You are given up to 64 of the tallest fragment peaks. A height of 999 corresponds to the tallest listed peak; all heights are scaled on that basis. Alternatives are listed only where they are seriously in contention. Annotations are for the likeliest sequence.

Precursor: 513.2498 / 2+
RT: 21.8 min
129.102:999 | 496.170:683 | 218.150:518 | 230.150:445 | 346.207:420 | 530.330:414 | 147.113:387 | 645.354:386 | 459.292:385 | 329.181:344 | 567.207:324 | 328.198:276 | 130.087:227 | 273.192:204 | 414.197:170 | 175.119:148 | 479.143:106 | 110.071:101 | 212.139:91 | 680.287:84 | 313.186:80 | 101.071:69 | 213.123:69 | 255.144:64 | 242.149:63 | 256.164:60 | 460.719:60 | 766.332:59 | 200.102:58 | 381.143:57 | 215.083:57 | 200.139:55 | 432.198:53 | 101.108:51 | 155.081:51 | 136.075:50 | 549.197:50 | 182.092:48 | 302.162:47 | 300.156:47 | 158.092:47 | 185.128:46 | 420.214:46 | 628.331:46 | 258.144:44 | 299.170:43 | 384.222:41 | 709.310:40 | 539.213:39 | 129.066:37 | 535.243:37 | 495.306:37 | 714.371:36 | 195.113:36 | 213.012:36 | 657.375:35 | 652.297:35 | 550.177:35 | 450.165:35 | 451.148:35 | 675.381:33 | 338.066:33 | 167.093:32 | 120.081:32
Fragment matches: y1-H2O (129.102), b4 (496.170), y2 (218.150), b2 (230.150), y3 (346.207), y5 (530.330), y1 (147.113), y6 (645.354), y4 (459.292), y3-NH3 (329.181), b5 (567.207), y3-H2O (328.198), y1-NH3 (130.087), b4-NH3 (479.143), b2-H2O (212.139), b6 (680.287), internal ALQ (313.186), imm Q (101.071), b2-NH3 (213.123), internal LQ (242.149), internal QA (200.102), b3 (381.143), y2-H2O (200.139), a1 (101.108), b5-H2O (549.197), internal DAL (300.156), internal AL (185.128), y6-NH3 (628.331), internal ALQA (384.222), a5 (539.213), a6 (652.297), b5-NH3 (550.177), internal C(triox)DAL (451.148), internal C(triox)DA (338.066)
Candidates, best first:
1) KTC(triox)DALQAK - 0.90
PTMs: trioxidation on C3 | Chemical formula: C40H72N12O17S | Mass error: -0.8 ppm | Intensity explained: 80% | Backbone bonds with an ion: 7 of 8 | Source protein: NAD(P) transhydrogenase, mitochondrial (Nnt, Q61941) | Species: Mus musculus | Precursor neutral mass: 1024.485 Da | Order not shown by the fragments: K1-T2

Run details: Taxonomy: Mus musculus. Conditions of this sample: genotype: wild type; material: lung; extract: integral membrane fraction (carbonate-extracted); time: adult. Protease: trypsin.